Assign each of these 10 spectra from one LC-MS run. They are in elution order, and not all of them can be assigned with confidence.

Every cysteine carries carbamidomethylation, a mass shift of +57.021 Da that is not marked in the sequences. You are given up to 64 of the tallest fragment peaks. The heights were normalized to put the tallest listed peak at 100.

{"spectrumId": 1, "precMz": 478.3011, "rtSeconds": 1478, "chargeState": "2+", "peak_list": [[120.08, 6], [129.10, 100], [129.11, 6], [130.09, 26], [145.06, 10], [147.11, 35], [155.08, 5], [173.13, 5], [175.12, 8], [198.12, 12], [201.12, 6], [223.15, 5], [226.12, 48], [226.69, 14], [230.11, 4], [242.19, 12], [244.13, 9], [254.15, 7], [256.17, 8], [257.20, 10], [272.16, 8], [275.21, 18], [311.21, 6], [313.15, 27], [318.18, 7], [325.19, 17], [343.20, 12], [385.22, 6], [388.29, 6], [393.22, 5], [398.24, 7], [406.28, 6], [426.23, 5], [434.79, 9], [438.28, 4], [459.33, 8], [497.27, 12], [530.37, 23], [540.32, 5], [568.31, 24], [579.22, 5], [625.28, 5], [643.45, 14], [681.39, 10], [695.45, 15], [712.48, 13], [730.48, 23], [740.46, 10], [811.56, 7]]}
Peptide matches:
1. SGVS[-18.0106]LAALKK (confidence 0.85)
2. another sequence or form (confidence 0.15)
Precursor error: +1.5 ppm; Intensity explained: 74%
Fragment annotation:
129.10: y1-H2O
130.09: y1-NH3
145.06: b2
147.11: y1
226.12: b3-H2O
242.19: int(LK)
244.13: b3
254.15: int(S[-18.0106]LA)
256.17: int(LAA)
257.20: y2-H2O
275.21: y2
313.15: b4
325.19: int(S[-18.0106]LAA)
388.29: y3
398.24: a5
406.28: y8^2+
426.23: b5
434.79: y9^2+
459.33: y4
497.27: b6
530.37: y5
540.32: a7
568.31: b7
643.45: y6
681.39: b8
695.45: y7-NH3
712.48: y7

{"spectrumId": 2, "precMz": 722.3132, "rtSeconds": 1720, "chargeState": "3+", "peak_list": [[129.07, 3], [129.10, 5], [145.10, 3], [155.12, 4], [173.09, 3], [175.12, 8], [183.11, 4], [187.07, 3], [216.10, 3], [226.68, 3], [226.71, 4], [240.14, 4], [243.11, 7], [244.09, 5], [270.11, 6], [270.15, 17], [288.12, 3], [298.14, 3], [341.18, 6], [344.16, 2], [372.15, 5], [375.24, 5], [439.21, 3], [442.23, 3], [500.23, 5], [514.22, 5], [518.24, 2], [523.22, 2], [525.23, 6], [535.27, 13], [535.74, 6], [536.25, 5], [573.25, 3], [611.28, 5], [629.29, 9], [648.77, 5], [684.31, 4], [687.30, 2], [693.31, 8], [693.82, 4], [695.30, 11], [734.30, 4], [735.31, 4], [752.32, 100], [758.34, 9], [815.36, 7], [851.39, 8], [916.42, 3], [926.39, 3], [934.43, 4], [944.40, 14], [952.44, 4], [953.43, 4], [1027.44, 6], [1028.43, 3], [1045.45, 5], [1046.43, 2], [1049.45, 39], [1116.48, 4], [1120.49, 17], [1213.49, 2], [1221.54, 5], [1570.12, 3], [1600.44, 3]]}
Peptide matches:
1. AGNEKEEGETAD[-18.0106]TVGCCSLR (confidence 0.45)
2. AGNEKEEGETADT[-18.0106]VGCCSLR (confidence 0.45)
The site of the modification is ambiguous.
Fragment annotation (top candidate):
129.07: b2
145.10: int(TA-CO)
173.09: int(TA)
175.12: y1
187.07: int(EG)
216.10: int(NE-CO)
243.11: b3
244.09: int(NE)
270.11: int(TAD[-18.0106])
298.14: int(D[-18.0106]TV)
344.16: a4
372.15: b4
375.24: y3
514.22: b10-H2O^2+
518.24: y4-NH3
523.22: b10^2+
525.23: y9^2+
535.27: y4
611.28: y11^2+
629.29: b6
648.77: b13-H2O^2+
695.30: y5
734.30: y6-H2O
752.32: y6
758.34: b7
815.36: b8
851.39: y7
926.39: b9-H2O
934.43: y8-H2O
944.40: b9
952.44: y8
1027.44: b10-H2O
1028.43: b10-NH3
1045.45: b10
1049.45: y9
1116.48: b11
1120.49: y10
1213.49: b12
1221.54: y11

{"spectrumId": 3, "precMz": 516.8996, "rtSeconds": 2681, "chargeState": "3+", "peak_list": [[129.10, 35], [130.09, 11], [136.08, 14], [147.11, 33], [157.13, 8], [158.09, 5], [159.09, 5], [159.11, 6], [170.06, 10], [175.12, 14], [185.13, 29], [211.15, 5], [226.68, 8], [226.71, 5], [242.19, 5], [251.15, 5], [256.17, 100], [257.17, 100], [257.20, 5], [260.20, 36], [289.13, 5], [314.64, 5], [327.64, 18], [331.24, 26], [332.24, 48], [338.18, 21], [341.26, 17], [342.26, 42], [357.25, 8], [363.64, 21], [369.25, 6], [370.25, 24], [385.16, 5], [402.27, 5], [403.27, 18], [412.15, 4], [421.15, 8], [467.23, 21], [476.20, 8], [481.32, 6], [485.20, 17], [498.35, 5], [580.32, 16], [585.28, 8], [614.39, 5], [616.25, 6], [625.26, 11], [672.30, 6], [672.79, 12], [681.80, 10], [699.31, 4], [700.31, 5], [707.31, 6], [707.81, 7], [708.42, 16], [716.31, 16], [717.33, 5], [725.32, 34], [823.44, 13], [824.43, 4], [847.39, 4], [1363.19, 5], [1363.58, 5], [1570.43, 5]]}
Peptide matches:
1. VSISEGDDKIEYR with a calcium ion in place of two protons (+37.947 Da); the site is not settled (confidence 0.90)
Fragment annotation:
136.08: imm. Y
158.09: y1-NH3
159.11: a2
175.12: y1
338.18: y2
467.23: y3
476.20: b9-H2O^2+
485.20: b9^2+
580.32: y4
616.25: y10-H2O^2+
625.26: y10^2+
672.79: y11-H2O^2+
681.80: y11^2+
716.31: y12-H2O^2+
725.32: y12^2+
823.44: y6

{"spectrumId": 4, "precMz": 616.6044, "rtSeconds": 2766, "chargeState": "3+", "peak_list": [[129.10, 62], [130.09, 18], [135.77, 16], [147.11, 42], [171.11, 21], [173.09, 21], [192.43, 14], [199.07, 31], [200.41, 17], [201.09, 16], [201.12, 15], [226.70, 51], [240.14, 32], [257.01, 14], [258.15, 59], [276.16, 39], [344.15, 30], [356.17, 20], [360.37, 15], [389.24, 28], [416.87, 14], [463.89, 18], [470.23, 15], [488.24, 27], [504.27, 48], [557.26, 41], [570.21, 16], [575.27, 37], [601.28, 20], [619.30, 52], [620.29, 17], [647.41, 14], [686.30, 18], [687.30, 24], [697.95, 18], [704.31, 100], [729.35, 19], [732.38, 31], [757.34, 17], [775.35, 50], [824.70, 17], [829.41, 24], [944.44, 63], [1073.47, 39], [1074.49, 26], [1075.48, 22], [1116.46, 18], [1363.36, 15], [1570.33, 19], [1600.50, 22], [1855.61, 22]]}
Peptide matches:
1. KETESEAEDN[-17.0265]LDDLEK (confidence 0.75)
2. another sequence or form (confidence 0.25)
Fragment annotation:
129.10: y1-H2O
130.09: y1-NH3
147.11: y1
240.14: b2-H2O
258.15: b2
276.16: y2
344.15: b6-NH3^2+
389.24: y3
470.23: b4-H2O
488.24: b4
504.27: y4
557.26: b5-H2O
575.27: b5
601.28: y5-H2O
619.30: y5
686.30: b6-H2O
704.31: b6
732.38: y6
757.34: b7-H2O
775.35: b7
829.41: y7
944.44: y8
1073.47: y9

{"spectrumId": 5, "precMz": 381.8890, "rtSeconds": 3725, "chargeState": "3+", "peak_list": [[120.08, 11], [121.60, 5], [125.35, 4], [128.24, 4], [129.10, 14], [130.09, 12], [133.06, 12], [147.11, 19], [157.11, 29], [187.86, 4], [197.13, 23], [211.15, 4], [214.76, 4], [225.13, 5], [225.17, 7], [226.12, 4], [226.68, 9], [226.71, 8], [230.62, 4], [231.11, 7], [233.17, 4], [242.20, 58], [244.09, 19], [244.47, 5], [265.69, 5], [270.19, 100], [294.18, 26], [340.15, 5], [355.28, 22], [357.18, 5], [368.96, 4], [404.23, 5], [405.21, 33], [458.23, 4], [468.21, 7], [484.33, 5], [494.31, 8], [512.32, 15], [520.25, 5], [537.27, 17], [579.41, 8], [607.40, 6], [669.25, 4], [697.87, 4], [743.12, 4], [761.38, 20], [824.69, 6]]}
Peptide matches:
1. RILE[-18.0106]LDQFK (confidence 0.80)
2. another sequence or form (confidence 0.20)
Fragment annotation:
120.08: imm. F
129.10: y1-H2O
130.09: y1-NH3
147.11: y1
197.13: int(LE[-18.0106]-CO)
225.13: int(LE[-18.0106])
242.20: a2
244.09: int(DQ)
270.19: b2
294.18: y2
340.15: int(E[-18.0106]LD)
355.28: a3
357.18: int(LDQ)
404.23: y3-H2O
405.21: y3-NH3
468.21: int(E[-18.0106]LDQ)
494.31: b4
520.25: y4-NH3
537.27: y4
607.40: b5
761.38: y6

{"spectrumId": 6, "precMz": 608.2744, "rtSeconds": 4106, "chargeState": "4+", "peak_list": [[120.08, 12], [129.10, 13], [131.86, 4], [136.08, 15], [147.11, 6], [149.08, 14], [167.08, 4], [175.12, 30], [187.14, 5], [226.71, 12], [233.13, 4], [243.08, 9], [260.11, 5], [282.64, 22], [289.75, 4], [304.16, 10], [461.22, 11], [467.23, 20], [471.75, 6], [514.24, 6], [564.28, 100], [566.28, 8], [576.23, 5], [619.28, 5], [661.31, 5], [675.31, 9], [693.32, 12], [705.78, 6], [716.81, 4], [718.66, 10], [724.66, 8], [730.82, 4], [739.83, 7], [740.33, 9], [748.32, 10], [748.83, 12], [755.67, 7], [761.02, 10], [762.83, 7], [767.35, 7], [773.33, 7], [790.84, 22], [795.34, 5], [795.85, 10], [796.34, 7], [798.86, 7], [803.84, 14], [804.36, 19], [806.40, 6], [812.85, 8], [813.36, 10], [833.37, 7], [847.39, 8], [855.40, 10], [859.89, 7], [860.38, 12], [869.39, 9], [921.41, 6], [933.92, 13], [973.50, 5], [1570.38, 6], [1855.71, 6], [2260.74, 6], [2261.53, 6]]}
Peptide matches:
1. MQQENMKPQEQLTLEPYER with a calcium ion in place of two protons (+37.947 Da) (unlocalised) (confidence 0.40)
2. another sequence or form (confidence 0.60)
Fragment annotation:
136.08: imm. Y
175.12: y1
243.08: b2-NH3
260.11: b2
282.64: y4^2+
304.16: y2
467.23: y3
564.28: y4
675.31: y5-H2O
693.32: y5
705.78: b11^2+
803.84: b13-H2O^2+
806.40: y6
812.85: b13^2+
860.38: b14-H2O^2+
869.39: b14^2+
933.92: b15^2+

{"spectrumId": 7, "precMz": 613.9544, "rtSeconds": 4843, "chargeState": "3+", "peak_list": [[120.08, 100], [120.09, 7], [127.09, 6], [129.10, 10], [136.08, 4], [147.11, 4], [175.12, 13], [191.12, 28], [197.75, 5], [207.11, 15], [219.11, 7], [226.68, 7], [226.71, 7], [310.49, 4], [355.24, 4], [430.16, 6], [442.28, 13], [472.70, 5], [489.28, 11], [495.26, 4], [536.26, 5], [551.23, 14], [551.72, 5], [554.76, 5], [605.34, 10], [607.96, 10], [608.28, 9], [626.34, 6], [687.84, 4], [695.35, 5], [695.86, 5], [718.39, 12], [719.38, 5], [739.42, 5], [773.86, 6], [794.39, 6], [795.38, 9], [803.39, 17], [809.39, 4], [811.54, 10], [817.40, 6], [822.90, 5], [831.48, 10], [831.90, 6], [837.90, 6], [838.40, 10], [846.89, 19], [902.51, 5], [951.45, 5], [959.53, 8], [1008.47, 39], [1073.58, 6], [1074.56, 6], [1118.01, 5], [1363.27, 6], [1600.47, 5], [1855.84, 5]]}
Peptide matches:
1. FSSELEQIELHNSIR with a calcium ion in place of two protons (+37.947 Da) (unlocalised) (confidence 0.90)
Fragment annotation:
120.08: imm. F
175.12: y1
207.11: a2
489.28: y4
607.96: parent-H2O^3+
608.28: parent-NH3^3+
626.34: y5
695.35: y11^2+
739.42: y6
794.39: y13-H2O^2+
803.39: y13^2+
837.90: y14-H2O^2+
838.40: y14-H2O^2+ isotope

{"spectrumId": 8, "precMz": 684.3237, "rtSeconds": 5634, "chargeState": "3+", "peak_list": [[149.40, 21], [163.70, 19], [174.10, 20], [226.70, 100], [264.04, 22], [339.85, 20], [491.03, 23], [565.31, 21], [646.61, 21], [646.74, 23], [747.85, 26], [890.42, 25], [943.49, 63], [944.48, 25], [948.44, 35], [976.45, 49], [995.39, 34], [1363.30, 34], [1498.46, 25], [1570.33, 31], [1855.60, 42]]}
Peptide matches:
1. VGDGDLSAEEIPENEVSLR with a sodium ion in place of a proton (+21.982 Da) (unlocalised) (confidence 0.40)
2. another sequence or form (confidence 0.60)
Fragment annotation:
747.85: y13^2+
890.42: y16^2+
943.49: y8
976.45: y18^2+
995.39: b10

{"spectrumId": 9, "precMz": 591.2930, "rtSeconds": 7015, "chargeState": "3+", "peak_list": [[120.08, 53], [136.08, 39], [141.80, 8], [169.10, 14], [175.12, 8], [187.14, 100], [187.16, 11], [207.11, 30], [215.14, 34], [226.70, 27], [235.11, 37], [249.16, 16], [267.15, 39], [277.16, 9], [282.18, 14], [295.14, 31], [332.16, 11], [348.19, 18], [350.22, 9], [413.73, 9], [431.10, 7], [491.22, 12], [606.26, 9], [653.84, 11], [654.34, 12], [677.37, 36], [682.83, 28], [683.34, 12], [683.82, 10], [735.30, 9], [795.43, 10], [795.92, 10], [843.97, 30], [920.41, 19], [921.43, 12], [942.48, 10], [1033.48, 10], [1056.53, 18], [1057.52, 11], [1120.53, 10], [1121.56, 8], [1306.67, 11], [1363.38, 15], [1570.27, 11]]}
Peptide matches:
1. FFLPFSLGKEDGSGDR (confidence 0.99)
Precursor error: -0.3 ppm; Intensity explained: 29%
Fragment annotation:
120.08: imm. F
175.12: y1
267.15: a2
295.14: b2
332.16: int(PFS)
348.19: int(FSL)
491.22: y5
682.83: y13^2+
735.30: y7
920.41: y9
1033.48: y10
1120.53: y11

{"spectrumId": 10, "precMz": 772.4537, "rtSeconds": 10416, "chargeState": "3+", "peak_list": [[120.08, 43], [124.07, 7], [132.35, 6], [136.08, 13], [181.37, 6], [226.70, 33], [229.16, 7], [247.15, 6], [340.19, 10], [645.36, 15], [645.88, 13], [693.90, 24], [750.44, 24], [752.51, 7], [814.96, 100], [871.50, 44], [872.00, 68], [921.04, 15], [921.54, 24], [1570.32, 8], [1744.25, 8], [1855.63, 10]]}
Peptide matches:
1. KAQLVVIAHDVDPIELVVFLP (confidence 0.90)
Precursor error: +4.0 ppm; Intensity explained: 79%
Fragment annotation:
120.08: imm. F
229.16: y2
247.15: int(VF)
340.19: int(PIE)
645.36: b12^2+
693.90: b13^2+
750.44: b14^2+
752.51: b7
814.96: b15^2+
871.50: b16^2+
872.00: b16^2+ isotope
921.04: b17^2+
921.54: b17^2+ isotope

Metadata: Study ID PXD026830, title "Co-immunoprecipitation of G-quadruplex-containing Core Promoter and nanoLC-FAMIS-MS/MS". Sample source (organism): Homo sapiens. Sample conditions: strain: HEK293T; material: nuclear extract; extract: pull-down with biotinylated G4-containing core promoter DNA; treatment: vehicle (DMSO). Peptides were produced with trypsin as the protease. Instrument: Orbitrap Exploris 480 (fragmentation by HCD).